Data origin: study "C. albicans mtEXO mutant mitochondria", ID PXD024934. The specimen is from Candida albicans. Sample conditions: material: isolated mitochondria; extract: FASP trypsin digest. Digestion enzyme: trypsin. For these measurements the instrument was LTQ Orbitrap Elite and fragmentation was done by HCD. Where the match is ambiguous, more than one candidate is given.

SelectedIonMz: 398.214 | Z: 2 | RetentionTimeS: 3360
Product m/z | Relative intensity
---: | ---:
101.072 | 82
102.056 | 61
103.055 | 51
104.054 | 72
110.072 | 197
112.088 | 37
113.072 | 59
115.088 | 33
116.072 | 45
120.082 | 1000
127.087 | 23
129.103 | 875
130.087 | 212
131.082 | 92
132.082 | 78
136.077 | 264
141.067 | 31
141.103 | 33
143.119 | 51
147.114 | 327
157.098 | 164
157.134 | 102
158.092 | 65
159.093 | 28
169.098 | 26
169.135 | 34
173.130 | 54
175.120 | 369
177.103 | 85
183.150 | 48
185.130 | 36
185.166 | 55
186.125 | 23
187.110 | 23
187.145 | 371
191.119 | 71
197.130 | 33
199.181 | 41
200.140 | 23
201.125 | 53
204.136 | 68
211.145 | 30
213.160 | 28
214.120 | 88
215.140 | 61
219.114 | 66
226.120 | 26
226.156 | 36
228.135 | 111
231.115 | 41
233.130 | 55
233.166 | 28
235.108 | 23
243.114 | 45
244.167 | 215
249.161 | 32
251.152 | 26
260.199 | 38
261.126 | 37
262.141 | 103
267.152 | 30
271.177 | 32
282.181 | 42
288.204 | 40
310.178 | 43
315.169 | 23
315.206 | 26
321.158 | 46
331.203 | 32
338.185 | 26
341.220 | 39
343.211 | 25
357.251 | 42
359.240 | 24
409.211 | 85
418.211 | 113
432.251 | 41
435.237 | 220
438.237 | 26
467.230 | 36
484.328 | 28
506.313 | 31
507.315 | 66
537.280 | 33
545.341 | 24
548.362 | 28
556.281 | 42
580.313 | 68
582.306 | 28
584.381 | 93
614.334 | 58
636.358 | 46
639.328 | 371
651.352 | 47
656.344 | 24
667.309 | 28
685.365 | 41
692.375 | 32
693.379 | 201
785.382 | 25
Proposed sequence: GVGFPYR
Probability: 0.98
Monoisotopic mass: 794.4075 Da
Intensity explained: 43%
Bond coverage: 5 of 6
Species: Candida albicans
Measured neutral mass: 794.413 Da
Stretches of unproven order: G1-V2
Peak identities: 175.12: y1+ | 338.19: y2+ | 435.24: y3+ | 582.31: y4+ | 639.33: y5+ | 157.10: b2+ | 214.12: b3+ | 158.09: y1-NH3+ | 321.16: y2-NH3+ | 418.21: y3-NH3+ | 129.10: a2+ | 186.13: a3+ | 233.13: internal PY-CO | 261.13: internal PY | 112.09: Imm-R-NH3 | 120.08: Imm-F | 136.08: Imm-Y